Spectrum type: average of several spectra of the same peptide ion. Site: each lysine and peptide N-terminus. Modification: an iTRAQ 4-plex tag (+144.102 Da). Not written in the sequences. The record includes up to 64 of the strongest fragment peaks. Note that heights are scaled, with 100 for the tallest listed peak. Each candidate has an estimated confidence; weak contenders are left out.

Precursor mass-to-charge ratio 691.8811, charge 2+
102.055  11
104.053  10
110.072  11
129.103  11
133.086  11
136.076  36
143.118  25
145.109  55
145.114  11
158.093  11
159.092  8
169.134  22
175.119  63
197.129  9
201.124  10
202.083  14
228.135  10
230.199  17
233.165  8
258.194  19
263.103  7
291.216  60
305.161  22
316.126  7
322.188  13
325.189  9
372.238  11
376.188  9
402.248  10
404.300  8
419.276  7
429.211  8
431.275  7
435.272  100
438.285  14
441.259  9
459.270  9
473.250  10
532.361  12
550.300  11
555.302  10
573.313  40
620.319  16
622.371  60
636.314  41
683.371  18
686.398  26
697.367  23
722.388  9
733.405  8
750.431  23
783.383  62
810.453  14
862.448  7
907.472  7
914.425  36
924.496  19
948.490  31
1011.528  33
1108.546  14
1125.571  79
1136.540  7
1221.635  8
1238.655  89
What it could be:
- LNSNIFDIFR (99%)
Mods: only the fixed ones
Elemental formula: C61[13C]3H99N16[15N]O17
Calculated monoisotopic mass: 1381.7476 Da
Bonds covered: 9 of 9
Matched peaks: {"145.109": "whole tag", "158.093": "y1-NH3", "175.119": "y1", "202.083": "internal NS", "228.135": "internal NI", "230.199": "a1", "258.194": "b1", "263.103": "internal FD", "305.161": "y2-NH3", "316.126": "internal NSN", "322.188": "y2", "372.238": "b2", "376.188": "internal IFD", "429.211": "internal NSNI", "431.275": "a3", "435.272": "y3", "441.259": "b3-H2O", "459.270": "b3", "550.300": "y4", "555.302": "b4-H2O", "573.313": "b4", "683.371": "p-NH3++", "686.398": "b5", "697.367": "y5", "810.453": "y6", "907.472": "y7-NH3", "924.496": "y7", "948.490": "b7", "1011.528": "y8", "1108.546": "y9-NH3", "1125.571": "y9"}

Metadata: Source organism: Plasmodium falciparum. Acquired with HCD fragmentation.